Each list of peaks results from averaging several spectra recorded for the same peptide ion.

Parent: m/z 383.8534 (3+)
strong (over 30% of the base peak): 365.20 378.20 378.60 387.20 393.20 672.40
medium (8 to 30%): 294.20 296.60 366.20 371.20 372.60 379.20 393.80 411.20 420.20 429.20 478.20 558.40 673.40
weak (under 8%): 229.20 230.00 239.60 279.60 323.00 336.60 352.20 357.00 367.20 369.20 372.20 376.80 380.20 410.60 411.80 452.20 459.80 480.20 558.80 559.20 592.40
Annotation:
  294.20 y2 +M[Oxidation]K
  365.20 y3 +A
  478.20 y4 +L
  592.40 y5 +N
  296.60 y5(2+)
  229.20 b2 +LD
  429.20 b4 +EA
  558.40 b5 +E
  672.40 b6 +N
  393.20 b7(2+) +L
  411.20 b4-18
  378.20 parent-18(3+)
  366.20 y3 M+1
  673.40 b6 M+1
Top candidate: LDEAENLAM[Oxidation]K, 0.99
Formula: C47H80N12O19S
Monoisotopic mass: 1148.5383 Da
Cleavages seen: 6 of 9
Residues whose order the peaks leave open: L1-D2, E3-A4, M9-K10

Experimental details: Species sampled: Danio rerio. Fragmentation was carried out by CID. Fragment tolerance: 0.5 m/z.